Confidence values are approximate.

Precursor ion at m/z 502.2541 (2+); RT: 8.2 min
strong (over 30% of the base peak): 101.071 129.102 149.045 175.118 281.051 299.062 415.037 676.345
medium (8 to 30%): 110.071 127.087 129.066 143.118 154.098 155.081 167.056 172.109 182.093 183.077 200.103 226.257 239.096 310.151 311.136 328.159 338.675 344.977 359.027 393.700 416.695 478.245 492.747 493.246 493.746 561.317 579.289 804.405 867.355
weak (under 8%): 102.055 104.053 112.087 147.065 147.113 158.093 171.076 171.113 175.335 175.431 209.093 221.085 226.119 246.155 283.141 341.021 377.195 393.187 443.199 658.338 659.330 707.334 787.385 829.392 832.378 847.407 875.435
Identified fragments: 676.345: y6; 101.071: a1; 175.118: y1; 182.093: b2-18; 493.746: p-17(2+); 804.405: y7; 493.246: p-18(2+); 200.103: b2; 183.077: b2-17; 579.289: y5; 478.245: y4; 393.700: y7-18(2+); 311.136: b3-17; 172.109: a2; 338.675: y6(2+); 328.159: b3; 310.151: b3-18; 787.385: y7-17; 658.338: y6-18; 377.195: y3; 246.155: y2; 659.330: y6-17; 104.053: immonium M; 112.087: immonium R-17; 158.093: y1-17; 875.435: y8; 226.119: QP internal; 829.392: b8
Leading candidate: QAQPTTMAR
ID confidence: 0.99
Not ruled out: none
Modifications: none
Elemental formula: C40H70N14O14S
Cleavages seen: 8 of 8
Species: Bos taurus
Specificity: one end was not made by the enzyme
Stretches of unproven order: none

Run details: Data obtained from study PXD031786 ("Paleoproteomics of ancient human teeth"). The sample was prepared from Homo sapiens. The sample: material: ancient tooth. The proteins had been digested by trypsin. Mass spectrometer: Orbitrap Exploris 480.